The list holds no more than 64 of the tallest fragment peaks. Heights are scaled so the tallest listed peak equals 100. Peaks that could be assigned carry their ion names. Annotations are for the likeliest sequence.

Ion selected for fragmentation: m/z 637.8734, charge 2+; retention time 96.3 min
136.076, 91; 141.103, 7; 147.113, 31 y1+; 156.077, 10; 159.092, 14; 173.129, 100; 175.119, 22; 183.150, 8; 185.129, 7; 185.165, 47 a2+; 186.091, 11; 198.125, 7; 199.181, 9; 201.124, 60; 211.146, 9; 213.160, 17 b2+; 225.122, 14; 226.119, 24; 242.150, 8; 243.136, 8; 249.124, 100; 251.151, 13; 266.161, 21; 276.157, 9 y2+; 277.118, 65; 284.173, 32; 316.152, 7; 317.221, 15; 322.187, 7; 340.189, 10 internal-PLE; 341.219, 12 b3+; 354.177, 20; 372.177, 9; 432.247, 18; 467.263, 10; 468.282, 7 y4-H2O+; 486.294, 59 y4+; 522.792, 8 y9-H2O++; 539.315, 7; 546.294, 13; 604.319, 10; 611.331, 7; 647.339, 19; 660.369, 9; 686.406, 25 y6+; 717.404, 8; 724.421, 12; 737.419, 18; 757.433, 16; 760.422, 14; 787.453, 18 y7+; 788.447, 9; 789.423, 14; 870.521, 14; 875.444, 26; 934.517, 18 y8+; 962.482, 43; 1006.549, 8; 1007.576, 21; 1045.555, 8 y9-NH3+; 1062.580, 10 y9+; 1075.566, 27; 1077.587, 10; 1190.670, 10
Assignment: VIQFTSLPLEK
Confidence: almost certain, 99%
Mods: none; Calculated monoisotopic mass: 1273.7282 Da; Precursor mass error: +3.2 ppm; Matched intensity: 21%; Bond coverage: 7 of 10; Protein: Multidrug resistance-associated protein 4-like (A0A8R2DLJ9); Residues: 1074-1084; Taxon: Bombyx mori; Neutral mass: 1273.732 Da

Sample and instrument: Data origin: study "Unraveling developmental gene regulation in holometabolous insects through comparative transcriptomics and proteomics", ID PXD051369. Material from Bombyx mori was analysed. Sample conditions: material: whole animal; time: egg, freshly laid (white); stage: egg. Proteolytic enzyme: trypsin. Acquisition details: instrument Orbitrap Exploris 480, fragmentation HCD.